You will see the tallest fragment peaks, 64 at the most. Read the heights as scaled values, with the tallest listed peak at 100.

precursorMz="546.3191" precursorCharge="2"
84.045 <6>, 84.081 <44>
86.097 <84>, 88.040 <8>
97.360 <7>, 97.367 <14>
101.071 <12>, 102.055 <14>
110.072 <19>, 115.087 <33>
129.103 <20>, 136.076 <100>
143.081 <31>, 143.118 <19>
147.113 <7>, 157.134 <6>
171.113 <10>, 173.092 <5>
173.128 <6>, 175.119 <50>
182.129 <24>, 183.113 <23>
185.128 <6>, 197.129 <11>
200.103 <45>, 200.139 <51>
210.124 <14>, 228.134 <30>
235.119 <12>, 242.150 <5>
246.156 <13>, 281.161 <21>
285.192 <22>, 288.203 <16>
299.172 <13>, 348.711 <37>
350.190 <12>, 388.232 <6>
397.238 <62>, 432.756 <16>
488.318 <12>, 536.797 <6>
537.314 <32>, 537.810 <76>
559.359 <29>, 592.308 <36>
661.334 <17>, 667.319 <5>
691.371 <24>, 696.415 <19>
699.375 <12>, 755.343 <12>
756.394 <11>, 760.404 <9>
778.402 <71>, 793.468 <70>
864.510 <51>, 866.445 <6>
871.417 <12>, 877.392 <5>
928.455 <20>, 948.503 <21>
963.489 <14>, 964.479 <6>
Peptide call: QVAPHATLVR (0.99)
Modifications: none; Formula: C48H82N16O13; Calculated monoisotopic mass: 1090.6247 Da; Error: -1.0 ppm; Matched intensity: 50%; Measured neutral mass: 1090.624 Da; Order not fixed by the main ion series: Q1-V2, T7-V9
Marked peaks:
84.045 <6> <imm Q-NH3>, 84.081 <44> <n/a>
86.097 <84> <imm L/I>, 88.040 <8> <n/a>
97.360 <7> <n/a>, 97.367 <14> <n/a>
101.071 <12> <a1>, 102.055 <14> <n/a>
110.072 <19> <imm H>, 115.087 <33> <n/a>
129.103 <20> <n/a>, 136.076 <100> <n/a>
143.081 <31> <n/a>, 143.118 <19> <internal VA-CO>
147.113 <7> <n/a>, 157.134 <6> <n/a>
171.113 <10> <internal VA>, 173.092 <5> <internal AT>
173.128 <6> <n/a>, 175.119 <50> <y1>
182.129 <24> <n/a>, 183.113 <23> <n/a>
185.128 <6> <n/a>, 197.129 <11> <n/a>
200.103 <45> <n/a>, 200.139 <51> <a2>
210.124 <14> <b2-H2O>, 228.134 <30> <b2>
235.119 <12> <internal PH>, 242.150 <5> <n/a>
246.156 <13> <n/a>, 281.161 <21> <b3-H2O>
285.192 <22> <n/a>, 288.203 <16> <n/a>
299.172 <13> <b3>, 348.711 <37> <y6 2+>
350.190 <12> <n/a>, 388.232 <6> <y7-H2O 2+>
397.238 <62> <y7 2+>, 432.756 <16> <y8 2+>
488.318 <12> <y4>, 536.797 <6> <n/a>
537.314 <32> <p-H2O 2+>, 537.810 <76> <p-NH3 2+>
559.359 <29> <y5>, 592.308 <36> <n/a>
661.334 <17> <n/a>, 667.319 <5> <n/a>
691.371 <24> <n/a>, 696.415 <19> <y6>
699.375 <12> <n/a>, 755.343 <12> <n/a>
756.394 <11> <n/a>, 760.404 <9> <n/a>
778.402 <71> <n/a>, 793.468 <70> <y7>
864.510 <51> <y8>, 866.445 <6> <n/a>
871.417 <12> <n/a>, 877.392 <5> <n/a>
928.455 <20> <n/a>, 948.503 <21> <n/a>
963.489 <14> <n/a>, 964.479 <6> <n/a>
Probably mixed in: AAGLSVTQTSR (2+, m/z 545.80): b2 143.081, b3 200.103, y5 592.308, y6 691.371, y7 778.402

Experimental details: The sample under study is from Paracoccus denitrificans SD1. Sample details: material: cells. Digestion was done with trypsin. Fragmentation by HCD; spectra measured on Orbitrap Exploris 480.